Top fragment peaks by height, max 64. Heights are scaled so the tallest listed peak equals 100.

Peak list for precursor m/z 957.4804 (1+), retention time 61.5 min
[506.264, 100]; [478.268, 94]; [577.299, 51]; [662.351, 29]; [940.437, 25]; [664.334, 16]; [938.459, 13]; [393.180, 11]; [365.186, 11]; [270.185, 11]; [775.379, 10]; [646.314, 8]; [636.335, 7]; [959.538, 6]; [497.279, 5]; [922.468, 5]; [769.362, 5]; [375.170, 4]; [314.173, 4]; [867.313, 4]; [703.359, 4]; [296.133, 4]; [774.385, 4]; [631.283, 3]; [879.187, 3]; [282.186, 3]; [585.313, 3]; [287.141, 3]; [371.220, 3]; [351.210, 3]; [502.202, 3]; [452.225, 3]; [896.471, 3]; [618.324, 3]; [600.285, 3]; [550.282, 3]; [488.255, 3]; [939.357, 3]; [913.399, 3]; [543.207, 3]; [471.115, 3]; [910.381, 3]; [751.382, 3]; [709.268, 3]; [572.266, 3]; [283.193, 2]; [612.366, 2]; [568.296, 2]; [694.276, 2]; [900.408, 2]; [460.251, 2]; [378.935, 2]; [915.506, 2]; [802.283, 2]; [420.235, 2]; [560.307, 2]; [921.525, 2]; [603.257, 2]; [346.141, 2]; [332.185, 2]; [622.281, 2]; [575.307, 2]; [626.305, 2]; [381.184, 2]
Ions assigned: b5 at 506.264; a5 at 478.268; b6 at 577.299; y6 at 662.351; parent-NH3 at 940.437; b7 at 664.334; b4 at 393.180; a4 at 365.186; b8-NH3 at 775.379; b7-H2O at 646.314; a7 at 636.335; internal PLASQ at 497.279; b4-H2O at 375.170; b3 at 296.133; b8-H2O at 774.385; internal PLA at 282.186; internal ASQ at 287.141; y4 at 452.225; b5-H2O at 488.255; y3 at 381.184
Sequence: [Gln->pyro-Glu]-QPSPLASQF - 99%
Modified residues: cyclisation to pyroglutamate on the N-terminus
Monoisotopic mass: 956.4603 Da
Share of listed intensity explained: 73%
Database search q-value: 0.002
Source protein: UBX domain-containing protein 6 (UBXN6, Q9BZV1)
Residues: 278-286
Neutral mass: 956.473 Da
Order taken from the database: Q1-S3, Q8-F9

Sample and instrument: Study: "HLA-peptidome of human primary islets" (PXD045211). The sample was obtained from Homo sapiens. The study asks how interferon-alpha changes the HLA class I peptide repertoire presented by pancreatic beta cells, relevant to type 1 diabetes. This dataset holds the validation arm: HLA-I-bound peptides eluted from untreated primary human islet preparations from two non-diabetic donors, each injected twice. Conditions of this sample: material: pancreatic islets; clinical group: non-diabetic donor; treatment: none (untreated); extract: HLA class I-bound peptides (W6/32 immunoprecipitation). Which protease was used? None; the peptides were measured undigested. Instrument used: timsTOF SCP.